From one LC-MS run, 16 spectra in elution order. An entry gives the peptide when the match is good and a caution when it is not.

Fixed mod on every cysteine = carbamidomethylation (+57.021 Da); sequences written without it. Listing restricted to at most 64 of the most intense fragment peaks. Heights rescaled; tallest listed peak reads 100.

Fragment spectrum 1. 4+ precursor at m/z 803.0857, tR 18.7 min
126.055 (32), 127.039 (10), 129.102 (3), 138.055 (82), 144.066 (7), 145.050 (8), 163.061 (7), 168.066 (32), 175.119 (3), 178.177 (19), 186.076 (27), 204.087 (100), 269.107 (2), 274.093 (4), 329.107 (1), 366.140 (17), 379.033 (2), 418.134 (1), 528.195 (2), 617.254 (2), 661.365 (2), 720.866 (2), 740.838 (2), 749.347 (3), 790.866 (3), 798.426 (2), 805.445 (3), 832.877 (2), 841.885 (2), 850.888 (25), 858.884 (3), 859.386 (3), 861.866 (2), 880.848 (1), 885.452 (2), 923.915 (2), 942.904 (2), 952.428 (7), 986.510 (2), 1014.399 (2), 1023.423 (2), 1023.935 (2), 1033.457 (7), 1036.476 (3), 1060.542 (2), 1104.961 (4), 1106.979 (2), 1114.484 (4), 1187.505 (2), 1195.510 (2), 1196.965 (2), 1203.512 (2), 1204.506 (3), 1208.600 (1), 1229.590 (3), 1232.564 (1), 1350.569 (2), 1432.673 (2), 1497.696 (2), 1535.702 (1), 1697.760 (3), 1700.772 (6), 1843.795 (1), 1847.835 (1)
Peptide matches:
* HMNETSHTQGSLR plus an N-glycan near 1712 Da; its composition is open 0.90
Observed mass: 3208.314 Da
Fragment matches: ox HexNAc fragment = 138.055 | ox HexNAc fragment = 144.066 | ox HexNAc-2H2O = 168.066 | y1 = 175.119 | ox HexNAc-H2O = 186.076 | ox HexNAc = 204.087 | b2 = 269.107 | ox HexHexNAc = 366.140 | ox Hex2HexNAc = 528.195 | y6 = 661.365 | Y0^2+ = 749.347 | y7 = 798.426 | Y1^2+ = 850.888 | y8 = 885.452 | Y1+Fuc^2+ = 923.915 | Y2^2+ = 952.428 | y9 = 986.510 | Y3^2+ = 1033.457 | Y4^2+ = 1114.484 | Y5^2+ = 1195.510 | y11 = 1229.590 | Y0 = 1497.696 | Y1 = 1700.772

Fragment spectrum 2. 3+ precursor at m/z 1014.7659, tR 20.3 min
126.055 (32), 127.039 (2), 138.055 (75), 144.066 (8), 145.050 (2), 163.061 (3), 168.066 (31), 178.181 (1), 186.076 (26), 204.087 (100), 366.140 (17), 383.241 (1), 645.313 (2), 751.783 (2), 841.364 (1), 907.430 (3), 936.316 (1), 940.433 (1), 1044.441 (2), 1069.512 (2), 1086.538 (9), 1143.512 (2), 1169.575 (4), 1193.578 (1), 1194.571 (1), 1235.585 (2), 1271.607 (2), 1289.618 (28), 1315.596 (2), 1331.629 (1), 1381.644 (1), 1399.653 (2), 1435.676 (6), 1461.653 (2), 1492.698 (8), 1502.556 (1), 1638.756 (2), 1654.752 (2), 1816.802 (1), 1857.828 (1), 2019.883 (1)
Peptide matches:
* TLNCSGAHVK with an N-glycan of about 1956 Da, composition not settled 0.90
Observed mass: 3041.276 Da
Fragment matches: ox HexNAc fragment = 138.055 | ox HexNAc fragment = 144.066 | ox HexNAc-2H2O = 168.066 | ox HexNAc-H2O = 186.076 | ox HexNAc = 204.087 | ox HexHexNAc = 366.140 | y3 = 383.241 | Y1^2+ = 645.313 | b8 = 841.364 | b9 = 940.433 | Y0 = 1086.538 | Y1 = 1289.618 | Y1+Fuc = 1435.676 | Y2 = 1492.698 | Y2+Fuc = 1638.756 | Y3 = 1654.752 | Y4 = 1816.802

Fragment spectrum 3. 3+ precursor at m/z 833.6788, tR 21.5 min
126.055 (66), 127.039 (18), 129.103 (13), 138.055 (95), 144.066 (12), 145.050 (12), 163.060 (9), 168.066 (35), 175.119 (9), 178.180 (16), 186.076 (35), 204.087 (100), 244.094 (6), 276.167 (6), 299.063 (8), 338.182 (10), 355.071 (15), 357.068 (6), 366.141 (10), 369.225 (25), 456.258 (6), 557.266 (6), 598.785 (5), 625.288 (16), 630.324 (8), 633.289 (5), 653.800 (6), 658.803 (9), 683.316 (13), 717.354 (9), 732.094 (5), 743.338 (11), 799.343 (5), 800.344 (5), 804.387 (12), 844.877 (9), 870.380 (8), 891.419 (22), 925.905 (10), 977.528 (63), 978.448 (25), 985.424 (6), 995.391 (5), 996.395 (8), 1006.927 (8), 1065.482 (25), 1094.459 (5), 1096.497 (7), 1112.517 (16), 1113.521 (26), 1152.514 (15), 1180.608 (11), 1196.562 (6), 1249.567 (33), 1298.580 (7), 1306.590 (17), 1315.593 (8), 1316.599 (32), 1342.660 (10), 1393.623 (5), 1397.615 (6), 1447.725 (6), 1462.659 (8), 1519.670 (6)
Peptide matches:
* KNASNMEYR with an N-glycan of about 1387 Da, composition not settled 0.90
Observed mass: 2498.015 Da
Fragment matches: ox HexNAc fragment = 138.055 | ox HexNAc fragment = 144.066 | ox HexNAc-2H2O = 168.066 | y1 = 175.119 | ox HexNAc-H2O = 186.076 | ox HexNAc = 204.087 | y2 = 338.182 | ox HexHexNAc = 366.141 | y6 = 799.343 | y7 = 870.380 | Y0 = 1112.517 | Y1 = 1315.593

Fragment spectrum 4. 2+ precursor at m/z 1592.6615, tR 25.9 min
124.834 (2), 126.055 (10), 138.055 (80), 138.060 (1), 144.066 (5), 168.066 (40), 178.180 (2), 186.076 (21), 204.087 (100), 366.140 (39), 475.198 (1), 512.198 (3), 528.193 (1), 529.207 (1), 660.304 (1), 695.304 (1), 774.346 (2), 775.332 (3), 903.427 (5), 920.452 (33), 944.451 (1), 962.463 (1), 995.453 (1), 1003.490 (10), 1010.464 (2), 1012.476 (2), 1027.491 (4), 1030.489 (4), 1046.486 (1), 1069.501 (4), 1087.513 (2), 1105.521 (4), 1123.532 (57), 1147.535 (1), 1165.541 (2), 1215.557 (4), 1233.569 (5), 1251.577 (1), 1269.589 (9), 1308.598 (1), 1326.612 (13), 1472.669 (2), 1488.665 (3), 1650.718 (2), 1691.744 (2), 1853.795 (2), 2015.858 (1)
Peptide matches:
* LSVECANK carrying about 2264 Da of N-glycan of unsettled composition 0.90
Observed mass: 3183.308 Da
Fragment matches: ox HexNAc fragment = 138.055 | ox HexNAc fragment = 144.066 | ox HexNAc-2H2O = 168.066 | ox HexNAc-H2O = 186.076 | ox HexNAc = 204.087 | ox HexHexNAc = 366.140 | y4-NH3 = 475.198 | ox HexHexNAcFuc = 512.198 | ox Hex2HexNAc = 528.193 | b6 = 660.304 | b7 = 774.346 | Y0 = 920.452 | Y1 = 1123.532 | Y1+Fuc = 1269.589 | Y2 = 1326.612 | Y2+Fuc = 1472.669 | Y3 = 1488.665 | Y4 = 1650.718

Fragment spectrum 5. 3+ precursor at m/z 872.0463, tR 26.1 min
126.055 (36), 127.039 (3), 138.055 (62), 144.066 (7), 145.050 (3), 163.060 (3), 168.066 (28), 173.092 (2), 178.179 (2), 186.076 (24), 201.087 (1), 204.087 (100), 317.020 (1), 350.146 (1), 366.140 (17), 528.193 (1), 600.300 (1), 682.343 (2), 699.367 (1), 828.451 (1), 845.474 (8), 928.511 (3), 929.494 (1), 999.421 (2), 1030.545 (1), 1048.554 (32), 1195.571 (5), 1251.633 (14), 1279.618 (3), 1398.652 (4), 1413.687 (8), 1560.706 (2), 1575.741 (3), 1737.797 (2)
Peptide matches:
* ANATIEVK, glycosylated (about 1769 Da of glycan, composition uncertain) 0.90
Observed mass: 2613.117 Da
Fragment matches: ox HexNAc fragment = 138.055 | ox HexNAc fragment = 144.066 | ox HexNAc-2H2O = 168.066 | internal AT = 173.092 | ox HexNAc-H2O = 186.076 | ox HexNAc = 204.087 | ox HexHexNAc = 366.140 | ox Hex2HexNAc = 528.193 | b6 = 600.300 | b7-NH3 = 682.343 | b7 = 699.367 | Y0 = 845.474 | Y1 = 1048.554 | Y2 = 1251.633 | Y3 = 1413.687 | Y4 = 1575.741 | Y5 = 1737.797

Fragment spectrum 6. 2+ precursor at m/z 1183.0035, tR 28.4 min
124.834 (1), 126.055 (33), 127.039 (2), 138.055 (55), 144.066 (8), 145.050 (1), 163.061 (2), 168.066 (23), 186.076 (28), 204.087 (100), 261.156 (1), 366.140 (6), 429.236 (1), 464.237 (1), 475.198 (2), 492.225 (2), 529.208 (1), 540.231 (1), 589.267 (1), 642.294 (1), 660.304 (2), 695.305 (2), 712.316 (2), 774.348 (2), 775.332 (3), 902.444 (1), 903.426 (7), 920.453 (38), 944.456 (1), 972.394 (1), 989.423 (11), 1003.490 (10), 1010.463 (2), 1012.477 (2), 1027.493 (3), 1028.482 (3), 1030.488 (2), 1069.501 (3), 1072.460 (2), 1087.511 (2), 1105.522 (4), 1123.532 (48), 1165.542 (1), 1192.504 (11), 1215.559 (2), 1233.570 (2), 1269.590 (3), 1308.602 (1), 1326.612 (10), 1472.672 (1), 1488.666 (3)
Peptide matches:
* LSVECAN(+1444.53)K 0.90
Explained intensity: 74%
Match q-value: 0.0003
Source protein: Synaptophysin (Syp, Q62277)
Observed mass: 2363.992 Da
Fragment matches: ox HexNAc fragment = 138.055 | ox HexNAc fragment = 144.066 | ox HexNAc-2H2O = 168.066 | ox HexNAc-H2O = 186.076 | ox HexNAc = 204.087 | y2 = 261.156 | ox HexHexNAc = 366.140 | b4 = 429.236 | y4-NH3 = 475.198 | y4 = 492.225 | b5 = 589.267 | b6-H2O = 642.294 | b6 = 660.304 | b7 = 774.348 | Y0 = 920.453 | Y1 = 1123.532 | Y1+Fuc = 1269.590 | Y2 = 1326.612 | Y2+Fuc = 1472.672 | Y3 = 1488.666

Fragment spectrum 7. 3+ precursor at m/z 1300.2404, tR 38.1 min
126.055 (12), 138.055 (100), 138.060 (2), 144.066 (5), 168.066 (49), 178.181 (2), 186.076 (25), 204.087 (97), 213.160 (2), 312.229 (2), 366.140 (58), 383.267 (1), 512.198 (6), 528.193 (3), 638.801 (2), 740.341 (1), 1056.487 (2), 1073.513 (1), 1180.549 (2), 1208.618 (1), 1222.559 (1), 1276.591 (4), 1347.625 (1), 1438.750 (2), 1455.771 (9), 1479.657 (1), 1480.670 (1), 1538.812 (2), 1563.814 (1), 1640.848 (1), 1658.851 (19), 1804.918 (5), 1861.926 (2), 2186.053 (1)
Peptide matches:
* VLVAPPSEEANTTK, glycosylated (about 2442 Da of glycan, composition uncertain), taking the precursor as the M+1 isotope peak 0.90
Observed mass: 3897.699 Da
Fragment matches: ox HexNAc fragment = 138.055 | ox HexNAc fragment = 144.066 | ox HexNAc-2H2O = 168.066 | ox HexNAc-H2O = 186.076 | ox HexNAc = 204.087 | b2 = 213.160 | b3 = 312.229 | ox HexHexNAc = 366.140 | b4 = 383.267 | ox HexHexNAcFuc = 512.198 | ox Hex2HexNAc = 528.193 | y10-NH3 = 1056.487 | y10 = 1073.513 | b12 = 1208.618 | Y0 = 1455.771 | Y1 = 1658.851 | Y1+Fuc = 1804.918 | Y2 = 1861.926 | Y4 = 2186.053

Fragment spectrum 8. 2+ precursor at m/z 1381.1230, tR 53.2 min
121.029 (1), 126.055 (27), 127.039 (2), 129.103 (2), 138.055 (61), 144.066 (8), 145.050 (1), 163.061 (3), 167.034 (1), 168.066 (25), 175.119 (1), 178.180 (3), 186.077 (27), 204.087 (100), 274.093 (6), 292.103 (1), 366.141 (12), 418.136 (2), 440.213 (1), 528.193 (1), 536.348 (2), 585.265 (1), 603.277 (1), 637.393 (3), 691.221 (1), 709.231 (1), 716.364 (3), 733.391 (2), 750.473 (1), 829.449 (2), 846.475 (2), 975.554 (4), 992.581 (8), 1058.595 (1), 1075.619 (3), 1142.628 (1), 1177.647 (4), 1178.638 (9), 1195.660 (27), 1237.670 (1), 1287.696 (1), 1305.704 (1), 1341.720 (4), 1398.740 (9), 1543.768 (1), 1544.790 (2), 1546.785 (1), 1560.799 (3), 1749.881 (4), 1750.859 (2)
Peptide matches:
* QNITYLLK, glycosylated (about 1769 Da of glycan, composition uncertain) 0.90
Observed mass: 2760.231 Da
Fragment matches: y1-H2O = 129.103 | ox HexNAc fragment = 138.055 | ox HexNAc fragment = 144.066 | ox HexNAc-2H2O = 168.066 | ox HexNAc-H2O = 186.077 | ox HexNAc = 204.087 | ox HexHexNAc = 366.141 | b4-NH3 = 440.213 | ox Hex2HexNAc = 528.193 | y4 = 536.348 | b5-NH3 = 603.277 | y5 = 637.393 | b6-NH3 = 716.364 | b6 = 733.391 | y6 = 750.473 | b7-NH3 = 829.449 | b7 = 846.475 | Y0 = 992.581 | Y1 = 1195.660 | Y1+Fuc = 1341.720 | Y2 = 1398.740 | Y2+Fuc = 1544.790 | Y3 = 1560.799

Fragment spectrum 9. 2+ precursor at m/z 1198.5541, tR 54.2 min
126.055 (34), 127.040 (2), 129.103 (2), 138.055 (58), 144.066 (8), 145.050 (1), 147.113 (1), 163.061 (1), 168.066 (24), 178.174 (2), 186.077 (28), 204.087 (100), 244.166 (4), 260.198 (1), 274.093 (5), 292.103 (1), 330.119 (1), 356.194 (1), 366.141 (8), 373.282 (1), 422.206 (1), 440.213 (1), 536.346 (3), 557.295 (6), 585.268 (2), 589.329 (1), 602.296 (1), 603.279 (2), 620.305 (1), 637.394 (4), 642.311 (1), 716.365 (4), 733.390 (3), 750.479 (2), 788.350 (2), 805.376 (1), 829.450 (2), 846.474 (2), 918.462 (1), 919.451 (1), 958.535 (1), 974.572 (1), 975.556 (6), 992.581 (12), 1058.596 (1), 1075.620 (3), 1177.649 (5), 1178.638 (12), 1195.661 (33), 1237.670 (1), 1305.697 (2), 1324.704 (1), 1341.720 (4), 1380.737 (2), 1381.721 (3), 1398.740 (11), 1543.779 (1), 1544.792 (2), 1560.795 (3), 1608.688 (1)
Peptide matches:
* QNITYLLK carrying about 1404 Da of N-glycan of unsettled composition 0.90
Observed mass: 2395.094 Da
Fragment matches: y1-H2O = 129.103 | ox HexNAc fragment = 138.055 | ox HexNAc fragment = 144.066 | y1 = 147.113 | ox HexNAc-2H2O = 168.066 | ox HexNAc-H2O = 186.077 | ox HexNAc = 204.087 | y2 = 260.198 | b3 = 356.194 | ox HexHexNAc = 366.141 | y3 = 373.282 | b4-NH3 = 440.213 | y4 = 536.346 | b5-H2O = 602.296 | b5-NH3 = 603.279 | b5 = 620.305 | y5 = 637.394 | b6-NH3 = 716.365 | b6 = 733.390 | y6 = 750.479 | b7-NH3 = 829.450 | b7 = 846.474 | Y0 = 992.581 | Y1 = 1195.661 | Y1+Fuc = 1341.720 | Y2 = 1398.740 | Y2+Fuc = 1544.792 | Y3 = 1560.795

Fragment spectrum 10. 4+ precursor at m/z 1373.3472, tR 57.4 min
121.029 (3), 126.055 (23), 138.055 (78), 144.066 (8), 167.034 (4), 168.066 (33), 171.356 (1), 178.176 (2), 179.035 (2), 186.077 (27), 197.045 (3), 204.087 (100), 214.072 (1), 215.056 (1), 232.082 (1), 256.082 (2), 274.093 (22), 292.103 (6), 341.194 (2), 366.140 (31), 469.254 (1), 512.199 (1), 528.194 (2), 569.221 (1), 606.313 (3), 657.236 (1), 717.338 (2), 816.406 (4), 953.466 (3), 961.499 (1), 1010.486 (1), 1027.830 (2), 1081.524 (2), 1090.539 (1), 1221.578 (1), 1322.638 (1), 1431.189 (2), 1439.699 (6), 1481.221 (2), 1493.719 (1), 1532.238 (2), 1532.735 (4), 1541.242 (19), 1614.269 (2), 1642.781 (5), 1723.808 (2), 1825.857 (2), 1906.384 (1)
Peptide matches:
* VFFGEHVHGATINFTMENQIHQHGK, glycosylated (about 2612 Da of glycan, composition uncertain) 0.90
Observed mass: 5489.360 Da
Fragment matches: ox HexNAc fragment = 138.055 | ox HexNAc fragment = 144.066 | ox HexNAc-2H2O = 168.066 | ox HexNAc-H2O = 186.077 | ox HexNAc = 204.087 | ox NeuAc-H2O = 274.093 | ox NeuAc = 292.103 | y3 = 341.194 | ox HexHexNAc = 366.140 | y4 = 469.254 | ox HexHexNAcFuc = 512.199 | ox Hex2HexNAc = 528.194 | y5 = 606.313 | ox HexHexNAcNeuAc = 657.236 | b6 = 717.338 | b7 = 816.406 | b8 = 953.466 | y8 = 961.499 | b9 = 1010.486 | Y1^3+ = 1027.830 | b10 = 1081.524 | y9 = 1090.539 | y10 = 1221.578 | y11 = 1322.638 | Y0^2+ = 1439.699 | Y1^2+ = 1541.242 | Y1+Fuc^2+ = 1614.269 | Y2^2+ = 1642.781 | Y3^2+ = 1723.808

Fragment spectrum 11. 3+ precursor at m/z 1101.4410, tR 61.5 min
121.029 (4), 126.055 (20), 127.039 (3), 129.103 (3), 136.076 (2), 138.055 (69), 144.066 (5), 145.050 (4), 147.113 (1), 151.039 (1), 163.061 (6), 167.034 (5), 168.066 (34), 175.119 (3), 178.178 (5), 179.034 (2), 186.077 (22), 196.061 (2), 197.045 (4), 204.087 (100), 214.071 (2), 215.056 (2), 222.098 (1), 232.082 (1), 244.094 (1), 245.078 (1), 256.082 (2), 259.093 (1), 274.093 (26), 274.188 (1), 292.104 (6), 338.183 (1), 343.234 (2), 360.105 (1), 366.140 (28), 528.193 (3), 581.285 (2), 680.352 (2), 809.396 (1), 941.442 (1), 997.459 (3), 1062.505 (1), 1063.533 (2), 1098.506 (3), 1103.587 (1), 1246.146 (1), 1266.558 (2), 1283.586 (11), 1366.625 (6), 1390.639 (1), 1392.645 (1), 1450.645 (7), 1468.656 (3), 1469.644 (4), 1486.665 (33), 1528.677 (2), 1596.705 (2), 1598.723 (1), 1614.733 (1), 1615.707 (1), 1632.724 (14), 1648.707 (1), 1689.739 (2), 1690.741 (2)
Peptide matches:
* N(+2018.71)ATGMEVGWYR 0.90
Explained intensity: 77%
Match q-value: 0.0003
Observed mass: 3301.301 Da
Fragment matches: immonium Y = 136.076 | ox HexNAc fragment = 138.055 | ox HexNAc fragment = 144.066 | ox HexNAc-2H2O = 168.066 | y1 = 175.119 | ox HexNAc-H2O = 186.077 | ox HexNAc = 204.087 | ox NeuAc-H2O = 274.093 | ox NeuAc = 292.104 | y2 = 338.183 | ox HexHexNAc = 366.140 | ox Hex2HexNAc = 528.193 | y4 = 581.285 | y5 = 680.352 | y6 = 809.396 | y8 = 997.459 | y9 = 1098.506 | Y0 = 1283.586 | Y1 = 1486.665 | Y1+Fuc = 1632.724 | Y2 = 1689.739 | Y2 13C = 1690.741

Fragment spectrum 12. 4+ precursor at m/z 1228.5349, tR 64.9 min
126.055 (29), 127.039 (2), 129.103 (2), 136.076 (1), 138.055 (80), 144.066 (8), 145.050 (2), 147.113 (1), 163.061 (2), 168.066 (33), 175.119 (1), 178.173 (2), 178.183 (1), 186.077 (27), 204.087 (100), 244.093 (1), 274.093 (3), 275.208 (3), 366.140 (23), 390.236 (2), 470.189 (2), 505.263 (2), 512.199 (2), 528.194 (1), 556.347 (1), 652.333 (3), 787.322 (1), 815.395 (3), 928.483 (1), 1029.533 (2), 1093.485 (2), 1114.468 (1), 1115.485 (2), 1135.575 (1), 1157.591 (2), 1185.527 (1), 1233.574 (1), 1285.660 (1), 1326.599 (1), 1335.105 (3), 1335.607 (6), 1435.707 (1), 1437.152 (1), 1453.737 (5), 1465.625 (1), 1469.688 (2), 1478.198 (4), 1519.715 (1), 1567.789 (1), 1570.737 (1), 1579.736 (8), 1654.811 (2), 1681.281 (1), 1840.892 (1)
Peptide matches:
* VDQNDNTSLQWSNPAQQTLYFDDKK with an N-glycan of about 1956 Da, composition not settled 0.90
Observed mass: 4910.110 Da
Fragment matches: y1-H2O = 129.103 | immonium Y = 136.076 | ox HexNAc fragment = 138.055 | ox HexNAc fragment = 144.066 | y1 = 147.113 | ox HexNAc-2H2O = 168.066 | ox HexNAc-H2O = 186.077 | ox HexNAc = 204.087 | internal DQ = 244.093 | y2 = 275.208 | ox HexHexNAc = 366.140 | y3 = 390.236 | y4 = 505.263 | ox HexHexNAcFuc = 512.199 | ox Hex2HexNAc = 528.194 | y5 = 652.333 | b7 = 787.322 | y6 = 815.395 | y7 = 928.483 | y8 = 1029.533 | y9 = 1157.591 | y12 = 1453.737 | Y0^2+ = 1478.198 | y13 = 1567.789 | Y1^2+ = 1579.736 | y14 = 1654.811 | Y2^2+ = 1681.281 | y15 = 1840.892

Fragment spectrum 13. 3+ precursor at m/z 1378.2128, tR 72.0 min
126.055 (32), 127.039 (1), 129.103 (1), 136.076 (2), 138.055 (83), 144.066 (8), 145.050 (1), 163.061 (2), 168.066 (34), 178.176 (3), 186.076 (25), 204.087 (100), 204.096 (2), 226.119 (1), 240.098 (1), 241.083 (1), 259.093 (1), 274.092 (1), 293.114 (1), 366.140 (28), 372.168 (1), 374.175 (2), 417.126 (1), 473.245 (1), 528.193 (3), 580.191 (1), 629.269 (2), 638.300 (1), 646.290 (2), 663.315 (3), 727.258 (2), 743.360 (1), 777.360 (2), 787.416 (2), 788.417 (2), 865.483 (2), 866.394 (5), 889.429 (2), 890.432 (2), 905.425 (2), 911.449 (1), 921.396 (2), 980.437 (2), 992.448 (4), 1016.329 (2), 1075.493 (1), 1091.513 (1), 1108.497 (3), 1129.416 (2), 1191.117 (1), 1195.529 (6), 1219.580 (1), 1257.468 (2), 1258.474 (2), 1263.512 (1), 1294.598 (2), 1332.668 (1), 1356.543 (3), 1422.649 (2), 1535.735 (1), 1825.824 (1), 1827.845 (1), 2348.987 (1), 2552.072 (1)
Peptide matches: unassigned
Observed mass: 4131.617 Da

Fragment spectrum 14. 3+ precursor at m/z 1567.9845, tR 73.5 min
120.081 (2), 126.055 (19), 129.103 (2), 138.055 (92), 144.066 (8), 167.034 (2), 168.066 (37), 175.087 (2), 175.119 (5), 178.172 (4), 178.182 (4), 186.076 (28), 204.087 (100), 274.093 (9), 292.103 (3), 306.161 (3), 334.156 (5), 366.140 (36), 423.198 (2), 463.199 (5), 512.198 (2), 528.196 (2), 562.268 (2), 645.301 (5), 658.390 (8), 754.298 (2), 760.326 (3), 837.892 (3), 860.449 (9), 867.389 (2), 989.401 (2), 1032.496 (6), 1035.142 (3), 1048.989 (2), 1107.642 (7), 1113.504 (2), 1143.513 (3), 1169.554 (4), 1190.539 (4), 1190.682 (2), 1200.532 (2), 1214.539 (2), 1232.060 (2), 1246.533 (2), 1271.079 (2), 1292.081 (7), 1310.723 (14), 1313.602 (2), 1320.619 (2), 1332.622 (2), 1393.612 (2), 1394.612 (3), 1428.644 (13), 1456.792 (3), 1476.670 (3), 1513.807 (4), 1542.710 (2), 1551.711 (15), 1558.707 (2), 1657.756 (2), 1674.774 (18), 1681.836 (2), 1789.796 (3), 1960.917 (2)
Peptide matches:
* FKLDWLGNCSGLNDDSYGYR, glycosylated (about 2321 Da of glycan, composition uncertain), taking the precursor as the M+1 isotope peak 0.90
Observed mass: 4700.932 Da
Fragment matches: immonium F = 120.081 | ox HexNAc fragment = 138.055 | ox HexNAc fragment = 144.066 | ox HexNAc-2H2O = 168.066 | y1 = 175.119 | ox HexNAc-H2O = 186.076 | ox HexNAc = 204.087 | ox HexHexNAc = 366.140 | ox HexHexNAcFuc = 512.198 | ox Hex2HexNAc = 528.196 | y5 = 645.301 | y6 = 760.326 | y8 = 989.401 | Y0^2+ = 1190.539 | y11 = 1246.533 | Y1^2+ = 1292.081 | Y2^2+ = 1393.612

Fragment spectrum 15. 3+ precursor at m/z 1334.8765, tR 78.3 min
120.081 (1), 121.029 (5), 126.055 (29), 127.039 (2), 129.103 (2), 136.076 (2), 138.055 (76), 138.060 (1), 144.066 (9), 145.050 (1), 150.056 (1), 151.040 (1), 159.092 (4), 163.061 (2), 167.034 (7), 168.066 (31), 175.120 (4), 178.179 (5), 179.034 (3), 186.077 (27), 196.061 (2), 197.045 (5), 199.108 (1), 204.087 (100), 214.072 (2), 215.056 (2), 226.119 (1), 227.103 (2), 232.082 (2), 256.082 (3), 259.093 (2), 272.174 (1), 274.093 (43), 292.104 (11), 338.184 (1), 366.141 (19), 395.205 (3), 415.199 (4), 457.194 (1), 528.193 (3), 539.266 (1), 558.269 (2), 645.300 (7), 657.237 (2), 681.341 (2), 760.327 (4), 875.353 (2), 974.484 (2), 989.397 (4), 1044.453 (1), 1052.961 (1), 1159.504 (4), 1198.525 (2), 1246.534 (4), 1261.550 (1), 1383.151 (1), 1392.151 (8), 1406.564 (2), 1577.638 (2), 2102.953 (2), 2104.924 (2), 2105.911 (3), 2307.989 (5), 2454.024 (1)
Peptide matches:
* LDWLGNCSGLNDDSYGYR with an N-glycan of about 1898 Da, composition not settled 0.90
Observed mass: 4001.608 Da
Fragment matches: immonium Y = 136.076 | ox HexNAc fragment = 138.055 | ox HexNAc fragment = 144.066 | immonium W = 159.092 | ox HexNAc-2H2O = 168.066 | y1 = 175.120 | ox HexNAc-H2O = 186.077 | ox HexNAc = 204.087 | ox NeuAc-H2O = 274.093 | ox NeuAc = 292.104 | y2 = 338.184 | ox HexHexNAc = 366.141 | y3 = 395.205 | b3 = 415.199 | ox Hex2HexNAc = 528.193 | y4 = 558.269 | y5 = 645.300 | ox HexHexNAcNeuAc = 657.237 | b6-H2O = 681.341 | y6 = 760.327 | y7 = 875.353 | y8 = 989.397 | Y0^2+ = 1052.961 | y10 = 1159.504 | y11 = 1246.534 | y12 = 1406.564 | y14 = 1577.638 | Y0 = 2104.924 | Y0 13C = 2105.911 | Y1 = 2307.989 | Y1+Fuc = 2454.024

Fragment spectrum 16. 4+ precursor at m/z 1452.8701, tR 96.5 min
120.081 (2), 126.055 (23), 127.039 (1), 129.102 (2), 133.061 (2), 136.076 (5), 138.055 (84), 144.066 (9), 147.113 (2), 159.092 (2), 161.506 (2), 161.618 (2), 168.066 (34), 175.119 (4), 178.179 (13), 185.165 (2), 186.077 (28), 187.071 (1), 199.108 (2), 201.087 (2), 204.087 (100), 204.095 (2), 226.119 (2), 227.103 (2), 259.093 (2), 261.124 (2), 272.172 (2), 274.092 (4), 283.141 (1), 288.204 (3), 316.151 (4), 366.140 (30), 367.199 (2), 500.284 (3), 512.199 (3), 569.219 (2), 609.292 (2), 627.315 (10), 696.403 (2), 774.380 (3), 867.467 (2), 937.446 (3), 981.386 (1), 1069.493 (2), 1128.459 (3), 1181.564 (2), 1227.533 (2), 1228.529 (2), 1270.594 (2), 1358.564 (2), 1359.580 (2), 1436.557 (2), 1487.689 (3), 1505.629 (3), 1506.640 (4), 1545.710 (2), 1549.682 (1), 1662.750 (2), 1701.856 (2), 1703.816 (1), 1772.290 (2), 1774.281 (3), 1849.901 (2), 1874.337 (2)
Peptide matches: none found
Observed mass: 5807.451 Da

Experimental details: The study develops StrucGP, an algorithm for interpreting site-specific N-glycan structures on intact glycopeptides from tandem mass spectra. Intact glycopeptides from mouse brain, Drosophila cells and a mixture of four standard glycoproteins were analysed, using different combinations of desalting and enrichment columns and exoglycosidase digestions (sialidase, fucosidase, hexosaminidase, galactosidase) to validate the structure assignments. Experimental condition: organism: Mus musculus; material: brain; treatment: untreated; extract: MAX glycopeptide enrichment. The digestion used trypsin. Acquired on Orbitrap Fusion Lumos with HCD.